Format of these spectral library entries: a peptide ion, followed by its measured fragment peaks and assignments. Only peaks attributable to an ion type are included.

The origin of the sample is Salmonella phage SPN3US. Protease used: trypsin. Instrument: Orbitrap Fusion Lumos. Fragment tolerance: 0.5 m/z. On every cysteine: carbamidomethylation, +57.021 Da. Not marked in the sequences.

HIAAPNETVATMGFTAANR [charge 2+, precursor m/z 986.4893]
175.00|10 (y(1))
223.09|100 (a(2))
251.14|58 (b(2))
272.07|7 (y(2)-NH3)
304.18|31 (b(3)-H2O)
322.12|35 (b(3))
365.15|10 (a(4))
393.13|41 (b(4))
736.51|6 (y(7))
834.58|5 (b(8))
867.35|6 (y(8))
968.52|7 (y(9))
1039.30|8 (y(10))
1239.54|7 (y(12))
Match confidence: confident, 99%

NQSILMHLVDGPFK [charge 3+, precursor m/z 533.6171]
110.15|48 (immonium H)
120.23|100 (immonium F)
147.26|45 (y(1))
243.19|36 (b(2))
448.23|56 (y(4))
456.92|69 (y(8)²⁺)
522.42|81 (y(9)²⁺)
563.26|50 (y(5))
578.97|77 (y(10)²⁺)
662.28|37 (y(6))
679.29|65 (y(12)²⁺)
775.33|37 (y(7))
Match confidence: confident, 99%

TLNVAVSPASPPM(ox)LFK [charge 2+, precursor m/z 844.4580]
120.13|31 (immonium F)
147.09|62 (y(1))
187.14|56 (a(2))
215.15|60 (b(2))
329.20|91 (b(3))
428.24|50 (b(4))
481.22|35 (b(5)-H2O)
482.21|35 (b(5)-NH3)
499.30|49 (b(5))
748.35|100 (y(6))
835.53|88 (precursor-H2O²⁺)
1003.44|84 (y(9))
1090.45|73 (y(10))
Match confidence: confident, 99%

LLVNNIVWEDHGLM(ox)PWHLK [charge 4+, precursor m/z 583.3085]
110.12|45 (immonium H)
159.09|40 (immonium W)
199.26|100 (a(2) or y(3)²⁺)
227.18|62 (b(2))
397.24|33 (y(3))
554.27|61 (b(5))
680.37|41 (y(5))
783.10|80 (y(12)²⁺)
832.65|43 (y(13)²⁺)
Match confidence: confident, 99%

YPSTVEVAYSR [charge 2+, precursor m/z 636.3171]
175.17|27 (y(1))
233.23|38 (a(2))
261.17|36 (b(2))
330.23|23 (b(3)-H2O)
348.17|17 (b(3))
496.32|40 (y(4))
554.84|66 (y(10)²⁺)
595.52|46 (y(5))
627.44|37 (precursor-H2O²⁺)
724.42|82 (y(6))
823.41|43 (y(7))
924.53|54 (y(8))
1011.48|100 (y(9))
1108.58|18 (y(10))
Match confidence: confident, 99%